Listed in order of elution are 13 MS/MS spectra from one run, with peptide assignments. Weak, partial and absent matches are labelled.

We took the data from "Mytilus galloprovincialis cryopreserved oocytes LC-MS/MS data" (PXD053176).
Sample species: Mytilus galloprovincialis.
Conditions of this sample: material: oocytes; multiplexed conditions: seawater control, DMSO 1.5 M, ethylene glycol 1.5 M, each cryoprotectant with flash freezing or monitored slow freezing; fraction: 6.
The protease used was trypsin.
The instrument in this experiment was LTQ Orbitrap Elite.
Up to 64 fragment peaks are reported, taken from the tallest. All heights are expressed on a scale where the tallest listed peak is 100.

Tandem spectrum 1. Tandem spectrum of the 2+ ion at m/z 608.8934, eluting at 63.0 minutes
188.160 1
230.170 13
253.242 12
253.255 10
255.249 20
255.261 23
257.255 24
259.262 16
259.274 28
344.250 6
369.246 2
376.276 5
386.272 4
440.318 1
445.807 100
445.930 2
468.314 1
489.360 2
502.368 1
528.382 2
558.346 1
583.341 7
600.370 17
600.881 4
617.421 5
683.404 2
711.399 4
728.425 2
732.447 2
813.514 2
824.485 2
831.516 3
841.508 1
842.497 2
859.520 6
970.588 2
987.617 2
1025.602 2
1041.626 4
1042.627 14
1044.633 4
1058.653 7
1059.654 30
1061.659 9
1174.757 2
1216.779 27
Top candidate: [+229.1629]-KNAGQIK[+229.1629] - 0.50 / K[+229.1629]NAGQIK[+229.1629] - 0.10
Same sequence; the site is what is uncertain.
Matched peaks (top candidate):
cleaved tag	230.170
y1	376.276
y2	489.360
b4-NH3	583.341
b4	600.370
y3	617.421
b5-NH3	711.399
b5	728.425
a6	813.514
b6-NH3	824.485
b6	841.508
y6-NH3	842.497
y6	859.520
precursor	1216.779

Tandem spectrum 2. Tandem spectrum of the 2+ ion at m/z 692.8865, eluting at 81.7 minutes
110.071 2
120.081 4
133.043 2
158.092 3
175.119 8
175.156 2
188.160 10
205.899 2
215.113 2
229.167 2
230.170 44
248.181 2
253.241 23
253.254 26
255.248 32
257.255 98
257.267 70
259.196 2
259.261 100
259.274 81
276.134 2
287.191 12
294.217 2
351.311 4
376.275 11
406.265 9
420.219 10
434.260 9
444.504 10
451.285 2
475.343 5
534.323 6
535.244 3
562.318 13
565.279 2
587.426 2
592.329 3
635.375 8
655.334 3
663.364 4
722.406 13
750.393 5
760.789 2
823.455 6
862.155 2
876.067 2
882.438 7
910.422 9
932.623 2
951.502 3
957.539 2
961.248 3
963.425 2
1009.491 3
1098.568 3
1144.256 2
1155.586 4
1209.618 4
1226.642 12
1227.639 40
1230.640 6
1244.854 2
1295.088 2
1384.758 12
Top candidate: [+229.1629]-GFQTSC[+57.0215]VK[+229.1629] - 0.99
Matched peaks:
imm(F)	120.081
imm(C(cam))	133.043
cleaved tag	230.170
a1	259.196
b1	287.191
y1	376.275
a2	406.265
b2	434.260
y2	475.343
a3	534.323
b3	562.318
y3	635.375
b4	663.364
y4	722.406
b5	750.393
y5	823.455
a6	882.438
b6	910.422
y6	951.502
b7	1009.491
y7	1098.568
precursor	1384.758

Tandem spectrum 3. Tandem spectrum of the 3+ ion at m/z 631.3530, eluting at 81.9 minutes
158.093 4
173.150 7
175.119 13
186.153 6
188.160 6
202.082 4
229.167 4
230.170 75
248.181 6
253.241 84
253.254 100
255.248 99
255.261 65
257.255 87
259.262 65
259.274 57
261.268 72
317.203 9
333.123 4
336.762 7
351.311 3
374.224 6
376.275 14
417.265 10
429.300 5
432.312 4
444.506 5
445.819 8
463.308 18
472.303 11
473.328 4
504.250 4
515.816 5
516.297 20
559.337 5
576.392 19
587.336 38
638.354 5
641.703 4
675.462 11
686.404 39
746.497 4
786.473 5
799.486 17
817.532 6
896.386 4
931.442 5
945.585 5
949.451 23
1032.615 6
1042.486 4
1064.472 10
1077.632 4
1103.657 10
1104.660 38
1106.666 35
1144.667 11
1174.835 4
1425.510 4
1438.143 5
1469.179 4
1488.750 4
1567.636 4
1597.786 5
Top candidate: [+229.1629]-K[+229.1629]IQN[+0.9840]SNMLNQSR - 0.80
Matched peaks:
y1-NH3	158.093
y1	175.119
cleaved tag	230.170
b4^2	472.303
y4	504.250
b5^2	515.816
b7^2	638.354
y8-H2O	931.442
y8	949.451
y9	1064.472
b6	1144.667

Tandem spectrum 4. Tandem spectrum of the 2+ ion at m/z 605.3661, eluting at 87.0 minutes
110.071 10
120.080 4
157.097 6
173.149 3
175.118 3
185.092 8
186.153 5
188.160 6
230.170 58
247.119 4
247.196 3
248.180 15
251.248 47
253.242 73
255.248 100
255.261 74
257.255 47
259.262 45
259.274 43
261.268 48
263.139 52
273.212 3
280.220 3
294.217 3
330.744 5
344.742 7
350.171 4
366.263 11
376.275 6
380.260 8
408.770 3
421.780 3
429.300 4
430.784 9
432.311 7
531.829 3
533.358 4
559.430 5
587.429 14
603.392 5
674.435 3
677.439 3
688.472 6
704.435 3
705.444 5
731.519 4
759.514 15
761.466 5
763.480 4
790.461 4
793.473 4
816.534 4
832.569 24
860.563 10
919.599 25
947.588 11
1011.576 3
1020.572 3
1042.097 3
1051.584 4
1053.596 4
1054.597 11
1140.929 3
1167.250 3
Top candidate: [+229.1629]-K[+229.1629]TATSPF - 0.25
Matched peaks:
imm(F)	120.080
cleaved tag	230.170
y2	263.139
y3	350.171
b4-H2O^2	421.780
b4^2	430.784
a1	559.430
b1	587.429
b2	688.472
a3	731.519
b3	759.514
a4	832.569
b4	860.563
a5	919.599
b5	947.588

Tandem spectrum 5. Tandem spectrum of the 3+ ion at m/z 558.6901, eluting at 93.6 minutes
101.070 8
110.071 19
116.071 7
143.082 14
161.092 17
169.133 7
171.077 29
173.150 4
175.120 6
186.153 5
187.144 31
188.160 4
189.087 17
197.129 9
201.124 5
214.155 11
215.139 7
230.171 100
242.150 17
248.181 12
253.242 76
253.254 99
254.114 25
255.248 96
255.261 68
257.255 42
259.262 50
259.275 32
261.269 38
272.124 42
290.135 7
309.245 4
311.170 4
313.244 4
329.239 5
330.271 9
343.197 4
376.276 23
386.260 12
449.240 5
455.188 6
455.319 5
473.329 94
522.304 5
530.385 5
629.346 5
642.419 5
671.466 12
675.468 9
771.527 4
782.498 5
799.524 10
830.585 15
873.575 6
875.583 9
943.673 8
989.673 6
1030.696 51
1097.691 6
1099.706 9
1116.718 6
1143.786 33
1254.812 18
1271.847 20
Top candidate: TSTIQLSIK[+229.1629]PK[+229.1629] - 0.99
Matched peaks:
imm(Q)	101.070
a2	161.092
b2-H2O	171.077
b2	189.087
cleaved tag	230.171
b3-H2O	272.124
b3	290.135
int TIQ	343.197
y1	376.276
y2-H2O	455.319
y2	473.329
int LSIK[+229.1629]	671.466
y3	830.585
y4	943.673
y5	1030.696
y6	1143.786
y7-NH3	1254.812
y7	1271.847

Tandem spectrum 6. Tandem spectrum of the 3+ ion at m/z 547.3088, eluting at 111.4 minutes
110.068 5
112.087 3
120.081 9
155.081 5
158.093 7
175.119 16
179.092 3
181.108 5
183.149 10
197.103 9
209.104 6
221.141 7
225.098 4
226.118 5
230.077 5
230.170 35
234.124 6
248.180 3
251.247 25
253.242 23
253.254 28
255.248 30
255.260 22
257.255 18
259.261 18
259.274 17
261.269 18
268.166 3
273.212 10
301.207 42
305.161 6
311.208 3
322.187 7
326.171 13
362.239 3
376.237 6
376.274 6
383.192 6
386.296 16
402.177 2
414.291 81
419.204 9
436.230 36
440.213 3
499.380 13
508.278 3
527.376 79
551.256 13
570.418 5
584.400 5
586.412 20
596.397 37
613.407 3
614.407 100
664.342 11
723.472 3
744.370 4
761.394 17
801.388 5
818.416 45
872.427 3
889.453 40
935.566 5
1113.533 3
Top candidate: [+229.1629]-ALLSHAGPLN[+0.9840]NFR - 0.99
Matched peaks:
imm(R-NH3)	112.087
imm(F)	120.081
int GP	155.081
y1-NH3	158.093
y1	175.119
int HA-CO	181.108
int SH-CO	197.103
int HA	209.104
int SH	225.098
int AGP	226.118
int N[+0.9840]N	230.077
cleaved tag	230.170
int GPL	268.166
a1	273.212
b1	301.207
y2-NH3	305.161
y2	322.187
int PLN[+0.9840]	326.171
b5^2	376.237
int GPLN[+0.9840]	383.192
a2	386.296
b2	414.291
y3-NH3	419.204
y3	436.230
int PLN[+0.9840]N	440.213
a3	499.380
b3	527.376
y4	551.256
a4	586.412
b4-H2O	596.397
b4	614.407
y5	664.342
y6-NH3	744.370
y6	761.394
y7-NH3	801.388
y7	818.416
y8-NH3	872.427
y8	889.453
y10	1113.533

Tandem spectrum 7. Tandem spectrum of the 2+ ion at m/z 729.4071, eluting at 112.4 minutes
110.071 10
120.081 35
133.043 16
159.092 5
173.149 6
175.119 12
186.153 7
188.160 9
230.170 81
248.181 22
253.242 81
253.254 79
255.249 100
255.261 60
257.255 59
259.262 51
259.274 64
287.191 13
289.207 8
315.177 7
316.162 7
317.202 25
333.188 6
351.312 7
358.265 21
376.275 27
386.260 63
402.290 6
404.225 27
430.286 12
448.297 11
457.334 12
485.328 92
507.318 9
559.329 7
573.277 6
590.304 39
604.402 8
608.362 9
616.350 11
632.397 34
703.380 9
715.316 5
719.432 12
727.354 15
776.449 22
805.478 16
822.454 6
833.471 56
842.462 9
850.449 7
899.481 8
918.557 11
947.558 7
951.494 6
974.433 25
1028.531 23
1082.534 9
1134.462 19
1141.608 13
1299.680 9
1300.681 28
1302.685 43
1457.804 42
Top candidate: [+229.1629]-SLQ[+0.9840]GSFTMK[+229.1629] - 0.90
Matched peaks:
imm(F)	120.081
cleaved tag	230.170
a1	289.207
b1	317.202
y1-H2O	358.265
y1	376.275
a2	402.290
b2	430.286
y2	507.318
b3	559.329
y3	608.362
b4	616.350
b5	703.380
a6	822.454
y5	842.462
b6	850.449
y6	899.481
b7	951.494
y7	1028.531
b8	1082.534
y8	1141.608
precursor	1457.804

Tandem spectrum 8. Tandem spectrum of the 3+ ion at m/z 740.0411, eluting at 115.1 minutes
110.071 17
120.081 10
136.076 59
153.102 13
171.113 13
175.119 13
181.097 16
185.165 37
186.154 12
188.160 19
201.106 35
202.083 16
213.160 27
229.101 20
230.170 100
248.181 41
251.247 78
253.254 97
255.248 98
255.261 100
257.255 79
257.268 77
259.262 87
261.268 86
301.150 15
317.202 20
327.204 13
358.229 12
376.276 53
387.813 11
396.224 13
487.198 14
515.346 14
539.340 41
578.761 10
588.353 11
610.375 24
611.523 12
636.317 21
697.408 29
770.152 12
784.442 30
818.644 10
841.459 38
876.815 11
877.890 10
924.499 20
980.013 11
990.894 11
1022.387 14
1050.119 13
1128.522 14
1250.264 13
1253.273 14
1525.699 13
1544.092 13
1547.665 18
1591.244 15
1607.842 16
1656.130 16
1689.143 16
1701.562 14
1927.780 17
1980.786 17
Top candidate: LVNSLPTPMYNM[+15.9949]GSSAYK[+229.1629] - 0.45 / LVNSLPTPM[+15.9949]YNMGSSAYK[+229.1629] - 0.45
Same sequence; the site is what is uncertain.
Matched peaks (top candidate):
imm(Y)	136.076
a2	185.165
b2	213.160
cleaved tag	230.170
b3	327.204
y1	376.276
b4-H2O	396.224
y2	539.340
y3	610.375
y4	697.408
y5	784.442
y6	841.459
y7-CH4SO	924.499

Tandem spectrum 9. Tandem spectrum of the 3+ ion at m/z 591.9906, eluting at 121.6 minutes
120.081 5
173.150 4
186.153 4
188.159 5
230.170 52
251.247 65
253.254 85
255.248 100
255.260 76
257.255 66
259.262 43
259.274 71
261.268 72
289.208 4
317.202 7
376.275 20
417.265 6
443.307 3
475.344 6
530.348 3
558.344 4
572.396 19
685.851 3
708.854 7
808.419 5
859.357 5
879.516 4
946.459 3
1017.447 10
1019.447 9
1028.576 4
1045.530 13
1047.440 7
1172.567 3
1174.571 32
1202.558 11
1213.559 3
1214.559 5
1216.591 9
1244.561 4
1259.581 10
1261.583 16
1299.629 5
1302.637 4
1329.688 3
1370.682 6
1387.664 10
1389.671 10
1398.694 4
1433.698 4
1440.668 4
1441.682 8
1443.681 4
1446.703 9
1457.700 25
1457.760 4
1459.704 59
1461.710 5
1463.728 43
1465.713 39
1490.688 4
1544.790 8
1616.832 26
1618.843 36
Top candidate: no confident match

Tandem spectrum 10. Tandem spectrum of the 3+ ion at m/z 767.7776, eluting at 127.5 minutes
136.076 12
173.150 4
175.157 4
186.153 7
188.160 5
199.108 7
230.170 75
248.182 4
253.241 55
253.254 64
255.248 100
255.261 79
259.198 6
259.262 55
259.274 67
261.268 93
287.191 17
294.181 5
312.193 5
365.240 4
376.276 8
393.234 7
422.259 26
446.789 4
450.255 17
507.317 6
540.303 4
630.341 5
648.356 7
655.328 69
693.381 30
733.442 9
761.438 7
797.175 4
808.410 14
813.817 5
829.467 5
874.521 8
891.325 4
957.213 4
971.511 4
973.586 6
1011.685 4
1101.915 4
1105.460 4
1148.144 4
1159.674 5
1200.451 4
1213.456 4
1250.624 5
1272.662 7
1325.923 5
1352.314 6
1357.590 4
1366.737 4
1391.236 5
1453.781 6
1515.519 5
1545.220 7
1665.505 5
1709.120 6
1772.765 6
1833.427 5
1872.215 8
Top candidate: [+229.1629]-GYPTLIVYK[+229.1629]N[+0.9840]GEMK[+229.1629] - 0.85
Matched peaks:
imm(Y)	136.076
cleaved tag	230.170
a1	259.198
b1	287.191
y1	376.276
a2	422.259
b2	450.255
y2	507.317
b4-H2O	630.341
b4	648.356
y4	693.381
a5	733.442
b5	761.438
y5	808.410
b6	874.521
b7	973.586

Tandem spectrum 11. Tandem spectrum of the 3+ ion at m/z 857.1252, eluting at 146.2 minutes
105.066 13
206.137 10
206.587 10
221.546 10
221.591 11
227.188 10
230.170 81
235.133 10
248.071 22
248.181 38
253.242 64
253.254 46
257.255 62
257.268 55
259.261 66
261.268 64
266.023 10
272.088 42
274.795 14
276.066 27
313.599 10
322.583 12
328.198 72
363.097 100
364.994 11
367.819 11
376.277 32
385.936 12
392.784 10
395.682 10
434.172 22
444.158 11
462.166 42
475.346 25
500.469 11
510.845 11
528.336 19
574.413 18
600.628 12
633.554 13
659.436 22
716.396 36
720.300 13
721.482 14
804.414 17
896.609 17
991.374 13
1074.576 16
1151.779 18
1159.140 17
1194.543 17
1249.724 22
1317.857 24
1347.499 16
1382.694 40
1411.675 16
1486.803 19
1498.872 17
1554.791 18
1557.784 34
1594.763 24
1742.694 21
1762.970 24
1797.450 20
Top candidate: SC[+57.0215]DVILAMDC[+57.0215]SPAAK[+229.1629]FVVK[+229.1629] - 0.90
Matched peaks:
cleaved tag	230.170
b2	248.071
b3	363.097
y1	376.277
a4	434.172
b4-H2O	444.158
b4	462.166
y2	475.346
y3	574.413
y8^2	659.436
y4	721.482
y8	1317.857

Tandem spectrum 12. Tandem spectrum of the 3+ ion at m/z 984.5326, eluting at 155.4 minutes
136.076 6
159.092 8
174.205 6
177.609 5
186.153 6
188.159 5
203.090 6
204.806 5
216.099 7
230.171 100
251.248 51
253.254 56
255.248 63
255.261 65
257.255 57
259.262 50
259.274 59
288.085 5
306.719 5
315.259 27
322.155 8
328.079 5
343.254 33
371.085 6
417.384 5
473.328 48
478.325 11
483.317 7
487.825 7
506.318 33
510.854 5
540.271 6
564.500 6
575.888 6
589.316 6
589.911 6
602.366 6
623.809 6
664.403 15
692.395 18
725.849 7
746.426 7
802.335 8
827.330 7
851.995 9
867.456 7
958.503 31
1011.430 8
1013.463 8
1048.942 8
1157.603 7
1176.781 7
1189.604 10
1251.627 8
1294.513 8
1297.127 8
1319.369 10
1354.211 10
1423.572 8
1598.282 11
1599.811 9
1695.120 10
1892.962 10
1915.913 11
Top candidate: [+229.1629]-LYWINN[+0.9840]GDLVSMK[+229.1629]PDGSEPK[+229.1629] - 0.55 / [+229.1629]-LYWIN[+0.9840]NGDLVSMK[+229.1629]PDGSEPK[+229.1629] - 0.10
Matched peaks (top candidate):
imm(Y)	136.076
imm(W)	159.092
cleaved tag	230.171
int N[+0.9840]GD	288.085
a1	315.259
b1	343.254
y2	473.328
a2	478.325
b2	506.318
y3	602.366
a3	664.403
b3	692.395
y5	746.426
y7	958.503

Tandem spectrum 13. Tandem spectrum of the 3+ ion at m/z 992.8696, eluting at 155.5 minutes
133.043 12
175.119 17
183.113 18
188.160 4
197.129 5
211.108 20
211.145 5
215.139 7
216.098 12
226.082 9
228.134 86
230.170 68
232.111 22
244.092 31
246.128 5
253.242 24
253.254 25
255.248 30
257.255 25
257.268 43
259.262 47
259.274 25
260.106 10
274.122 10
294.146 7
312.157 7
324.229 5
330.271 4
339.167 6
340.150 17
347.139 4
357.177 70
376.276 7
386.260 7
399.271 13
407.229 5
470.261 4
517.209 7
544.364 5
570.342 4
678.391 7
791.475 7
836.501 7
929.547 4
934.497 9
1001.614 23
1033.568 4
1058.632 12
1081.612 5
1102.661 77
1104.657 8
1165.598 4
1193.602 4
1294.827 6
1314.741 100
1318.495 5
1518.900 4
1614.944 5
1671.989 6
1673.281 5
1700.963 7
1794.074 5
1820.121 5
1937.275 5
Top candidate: LNEIC[+57.0215]VSTSDSVK[+229.1629]PDTPLLFSGLVR - 0.90
Matched peaks:
imm(C(cam))	133.043
y1	175.119
b2-NH3	211.108
int PL	211.145
int NE-CO	216.098
int NE-H2O	226.082
b2	228.134
cleaved tag	230.170
int C[+57.0215]V-CO	232.111
int NE	244.092
int IC[+57.0215]-CO	246.128
int C[+57.0215]V	260.106
int IC[+57.0215]	274.122
int PLL	324.229
b3-H2O	339.167
b3-NH3	340.150
int C[+57.0215]VS	347.139
b3	357.177
b4	470.261
int NEIC[+57.0215]	517.209
int SVK[+229.1629]	544.364
int K[+229.1629]PD	570.342
y6	678.391
y7	791.475
y13^2	836.501
y15^2	929.547
y9	1001.614
y10	1102.661
y12	1314.741
y13	1671.989